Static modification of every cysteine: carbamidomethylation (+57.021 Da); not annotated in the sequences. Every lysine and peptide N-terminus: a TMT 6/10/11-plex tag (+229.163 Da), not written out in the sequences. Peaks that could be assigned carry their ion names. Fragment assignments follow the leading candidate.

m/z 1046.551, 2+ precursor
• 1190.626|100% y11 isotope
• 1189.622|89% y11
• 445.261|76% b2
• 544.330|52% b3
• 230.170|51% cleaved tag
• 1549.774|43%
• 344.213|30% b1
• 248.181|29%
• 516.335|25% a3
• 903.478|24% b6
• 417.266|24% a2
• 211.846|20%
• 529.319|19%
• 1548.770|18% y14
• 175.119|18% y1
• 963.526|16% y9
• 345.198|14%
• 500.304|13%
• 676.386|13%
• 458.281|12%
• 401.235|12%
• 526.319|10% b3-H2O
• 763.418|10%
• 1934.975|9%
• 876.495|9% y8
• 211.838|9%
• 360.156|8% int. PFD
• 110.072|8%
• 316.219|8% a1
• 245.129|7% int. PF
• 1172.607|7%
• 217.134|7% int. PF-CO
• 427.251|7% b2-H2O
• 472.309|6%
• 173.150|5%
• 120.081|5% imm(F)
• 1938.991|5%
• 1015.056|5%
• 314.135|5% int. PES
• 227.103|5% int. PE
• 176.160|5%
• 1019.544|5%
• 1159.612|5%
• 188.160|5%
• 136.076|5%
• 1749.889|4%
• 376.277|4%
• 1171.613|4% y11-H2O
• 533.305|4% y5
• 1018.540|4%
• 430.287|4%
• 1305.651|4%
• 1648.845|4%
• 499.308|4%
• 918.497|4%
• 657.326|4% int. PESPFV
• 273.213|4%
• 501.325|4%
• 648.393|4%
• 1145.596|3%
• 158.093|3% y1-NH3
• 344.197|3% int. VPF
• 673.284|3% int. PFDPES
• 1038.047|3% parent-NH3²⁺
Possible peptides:
- NTVPFDPESPFVTSGIR [very strong]
Formula: C92[13C]4H147N22[15N]O29 | Calculated monoisotopic mass: 2091.0840 Da | Explained intensity: 67% | Bonds covered: 8 of 16 | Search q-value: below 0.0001 | Species: Synechococcus elongatus | Measured neutral mass: 2091.087 Da

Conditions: Material from Synechococcus elongatus PCC 7942 = FACHB-805 was analysed. Conditions of this sample: strain: PCC 7942; method: TMT labelling, nanoLC-MS/MS Q Exactive HF-X, HCD DDA; mixed conditions: uninduced, 2 h induced, 4 h induced degron system (3 replicates each). Digestion was done with trypsin.